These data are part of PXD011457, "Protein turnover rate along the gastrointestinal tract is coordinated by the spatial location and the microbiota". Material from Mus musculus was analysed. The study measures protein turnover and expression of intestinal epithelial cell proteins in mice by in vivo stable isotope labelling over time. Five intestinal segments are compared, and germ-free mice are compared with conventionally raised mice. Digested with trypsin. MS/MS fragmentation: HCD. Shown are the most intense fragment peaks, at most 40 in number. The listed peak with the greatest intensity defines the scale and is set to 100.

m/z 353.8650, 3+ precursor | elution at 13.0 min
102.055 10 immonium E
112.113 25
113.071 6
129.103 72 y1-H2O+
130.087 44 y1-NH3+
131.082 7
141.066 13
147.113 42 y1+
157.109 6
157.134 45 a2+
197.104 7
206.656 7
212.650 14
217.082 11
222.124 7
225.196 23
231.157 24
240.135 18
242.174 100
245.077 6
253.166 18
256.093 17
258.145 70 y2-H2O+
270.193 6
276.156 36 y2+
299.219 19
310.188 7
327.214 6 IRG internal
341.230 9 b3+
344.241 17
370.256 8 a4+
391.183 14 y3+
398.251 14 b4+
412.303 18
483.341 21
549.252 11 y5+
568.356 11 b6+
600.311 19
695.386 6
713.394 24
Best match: AIRGLGTDEK
Certainty: almost certain, 99%
PTMs: none | Formula: C44H78N14O16 | Calculated mass: 1058.5720 Da | Cleavages seen: 7 of 9 | Organism: Mus musculus | Observed mass: 1058.573 Da